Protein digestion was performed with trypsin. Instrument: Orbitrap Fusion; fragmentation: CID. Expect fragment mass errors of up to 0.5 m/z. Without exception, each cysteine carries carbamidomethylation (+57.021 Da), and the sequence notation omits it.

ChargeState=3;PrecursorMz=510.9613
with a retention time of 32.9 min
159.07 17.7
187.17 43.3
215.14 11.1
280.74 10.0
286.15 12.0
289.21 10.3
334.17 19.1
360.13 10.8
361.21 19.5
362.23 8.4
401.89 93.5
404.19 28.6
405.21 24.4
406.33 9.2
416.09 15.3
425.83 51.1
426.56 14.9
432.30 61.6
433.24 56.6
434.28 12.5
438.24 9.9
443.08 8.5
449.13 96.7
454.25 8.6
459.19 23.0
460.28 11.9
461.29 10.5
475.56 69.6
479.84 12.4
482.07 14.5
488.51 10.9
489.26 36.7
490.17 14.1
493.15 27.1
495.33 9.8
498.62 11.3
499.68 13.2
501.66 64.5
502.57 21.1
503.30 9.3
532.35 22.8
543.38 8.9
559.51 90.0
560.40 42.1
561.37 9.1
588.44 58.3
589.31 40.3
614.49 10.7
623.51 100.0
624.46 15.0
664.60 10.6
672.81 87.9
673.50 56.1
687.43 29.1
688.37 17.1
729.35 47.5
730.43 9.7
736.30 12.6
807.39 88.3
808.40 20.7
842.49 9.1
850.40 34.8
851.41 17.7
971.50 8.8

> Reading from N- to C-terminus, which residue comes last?
Arginine [R].

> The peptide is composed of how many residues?
The peptide has 14 residues.

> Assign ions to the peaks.
y3	361.21
y4	432.30
y5(2+)	280.74
y7(2+)	401.89
y8(2+)	459.19
y10(2+)	559.51
y11(2+)	623.51
y11(3+)	416.09
y12(2+)	672.81
y12(3+)	449.13
b2	187.17
b3	286.15
b7	729.35
b8	842.49
b9	971.50
y5-NH3	543.38
a2	159.07
b6 or y11-H2O(2+)	614.49
b7 isotope	730.43

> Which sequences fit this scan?
SVVKAEDLEKASVR
Reliability: 99%

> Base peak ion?
m/z 623.51 is labelled y11(2+), which refers to the last 11 residues (KAEDLEKASVR), charge 2+.

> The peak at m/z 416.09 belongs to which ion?
m/z 416.09 = y11(3+); the last 11 residues (KAEDLEKASVR), charge 3+.

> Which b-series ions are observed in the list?
b2, b3, b7, b8 and b9.

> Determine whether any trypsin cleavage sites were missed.
missed=2; after K4 and K10.